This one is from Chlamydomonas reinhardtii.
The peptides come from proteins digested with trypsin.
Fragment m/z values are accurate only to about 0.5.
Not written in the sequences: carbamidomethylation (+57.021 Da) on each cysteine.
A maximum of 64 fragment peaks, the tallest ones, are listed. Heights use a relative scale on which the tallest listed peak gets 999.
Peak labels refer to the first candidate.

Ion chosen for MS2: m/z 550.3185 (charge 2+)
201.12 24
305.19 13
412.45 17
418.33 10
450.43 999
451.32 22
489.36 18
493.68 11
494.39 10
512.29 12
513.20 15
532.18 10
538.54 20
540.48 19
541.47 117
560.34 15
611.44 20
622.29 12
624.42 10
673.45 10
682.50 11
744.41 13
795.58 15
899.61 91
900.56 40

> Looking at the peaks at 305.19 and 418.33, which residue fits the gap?
The match is leucine or isoleucine (L/I): gap 113.14, residue mass 113.08.

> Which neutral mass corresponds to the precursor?
A neutral mass of 1098.622 Da follows from (m/z − 1.00728) × 2.

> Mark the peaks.
305.19 y3; 418.33 y4; 899.61 y9; 450.43 y9(2+); 201.12 b2; 611.44 b6; 541.47 precursor-18(2+); 900.56 y9 13C

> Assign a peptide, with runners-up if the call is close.
LSPELAALTGK
Conf.: 99%

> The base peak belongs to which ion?
The peak at m/z 450.43 belongs to y9(2+), i.e. the last 9 residues (PELAALTGK), charge 2+.

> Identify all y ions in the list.
y3, y4 and y9.

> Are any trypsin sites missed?
No missed sites.